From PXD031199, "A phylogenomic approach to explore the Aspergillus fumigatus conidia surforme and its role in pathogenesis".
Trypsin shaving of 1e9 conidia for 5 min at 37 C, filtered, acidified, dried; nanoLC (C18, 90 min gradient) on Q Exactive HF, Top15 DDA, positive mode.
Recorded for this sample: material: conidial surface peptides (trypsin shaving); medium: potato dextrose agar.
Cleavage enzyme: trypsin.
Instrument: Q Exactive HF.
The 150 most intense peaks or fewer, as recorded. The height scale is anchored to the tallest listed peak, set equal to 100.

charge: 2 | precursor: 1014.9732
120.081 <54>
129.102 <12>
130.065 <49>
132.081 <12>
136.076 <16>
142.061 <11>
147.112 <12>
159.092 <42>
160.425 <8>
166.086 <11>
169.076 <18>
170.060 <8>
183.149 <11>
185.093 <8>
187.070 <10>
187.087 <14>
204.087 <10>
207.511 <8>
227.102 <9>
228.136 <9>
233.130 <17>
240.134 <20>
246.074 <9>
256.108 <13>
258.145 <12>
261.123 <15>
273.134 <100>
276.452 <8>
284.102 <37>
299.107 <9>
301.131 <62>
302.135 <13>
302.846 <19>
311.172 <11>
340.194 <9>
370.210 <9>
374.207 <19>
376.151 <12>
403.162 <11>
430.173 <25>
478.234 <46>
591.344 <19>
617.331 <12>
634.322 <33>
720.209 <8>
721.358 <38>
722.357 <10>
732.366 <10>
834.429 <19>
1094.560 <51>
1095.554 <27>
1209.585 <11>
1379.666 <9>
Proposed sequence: NWEGFSVDPYLSGVAMEK - 0.98
PTMs: none; Cleavages seen: 8 of 17; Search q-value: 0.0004; Order taken from the database: N1-W2, G4-V7, P9-L11, G13-V14, A15-E17
Annotation: F immonium at 120.081 | y1-H2O at 129.102 | Y immonium at 136.076 | y1 at 147.112 | W immonium at 159.092 | internal EG at 187.070 | internal GVA at 228.136 | internal PY-CO at 233.130 | y2-H2O at 258.145 | internal PY at 261.123 | a2 at 273.134 | b2-NH3 at 284.102 | b2 at 301.131 | internal SVD at 302.135 | internal PYL at 374.207 | internal DPY at 376.151 | b3 at 430.173 | y4 at 478.234 | internal PYLSGV at 617.331 | y6 at 634.322 | y7 at 721.358 | y7 13C at 722.357 | y10 at 1094.560 | y10 13C at 1095.554 | y11 at 1209.585